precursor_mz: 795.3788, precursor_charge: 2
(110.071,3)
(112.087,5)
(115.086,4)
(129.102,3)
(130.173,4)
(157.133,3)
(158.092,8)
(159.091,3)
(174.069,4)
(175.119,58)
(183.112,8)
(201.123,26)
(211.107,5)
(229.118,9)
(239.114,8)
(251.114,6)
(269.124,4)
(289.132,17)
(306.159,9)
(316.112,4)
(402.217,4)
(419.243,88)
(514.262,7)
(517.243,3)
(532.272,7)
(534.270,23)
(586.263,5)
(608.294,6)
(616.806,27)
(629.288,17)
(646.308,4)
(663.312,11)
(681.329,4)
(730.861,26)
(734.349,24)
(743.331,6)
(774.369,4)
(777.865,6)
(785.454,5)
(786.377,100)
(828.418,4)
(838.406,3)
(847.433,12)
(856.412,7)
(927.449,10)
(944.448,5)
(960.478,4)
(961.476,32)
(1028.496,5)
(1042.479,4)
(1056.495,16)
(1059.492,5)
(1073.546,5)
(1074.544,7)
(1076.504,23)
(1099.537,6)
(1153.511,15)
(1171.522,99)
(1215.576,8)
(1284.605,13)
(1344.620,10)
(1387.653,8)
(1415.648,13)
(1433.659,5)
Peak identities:
112.09,immonium R-NH3
158.09,y1-NH3
175.12,y1
201.12,a2
211.11,b2-H2O
229.12,b2
289.13,y2-NH3
306.16,y2
316.11,AED internal
402.22,y3-NH3
419.24,y3
514.26,b4
517.24,y4-NH3
534.27,y4
586.26,b10^2+
608.29,y10-NH3^2+
616.81,y10^2+
629.29,b5
663.31,y5
681.33,y11^2+
730.86,y12^2+
734.35,y6
743.33,b6
786.38,precursor-H2O^2+
828.42,a7
838.41,b7-H2O
847.43,y7
856.41,b7
927.45,b8
944.45,y8-NH3
961.48,y8
1028.50,a9
1056.50,b9
1076.50,y9
1153.51,b10-H2O
1171.52,b10
1215.58,y10-NH3
1284.61,b11
1344.62,y11-NH3
1387.65,a12
1415.65,b12
What it could be:
1. EVERDNLAEDIMR (99%)
Molecular formula: C64H108N20O25S
Calculated monoisotopic mass: 1588.7515 Da
Error: -5.3 ppm
Intensity explained: 87%
Backbone bonds with an ion: 12 of 12
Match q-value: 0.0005
Protein's organism: Mus musculus
Order not fixed by the main ion series: none

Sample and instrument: Origin (species): Mus musculus. The sample was digested using trypsin. How were the spectra acquired? On Orbitrap Exploris 480, using HCD.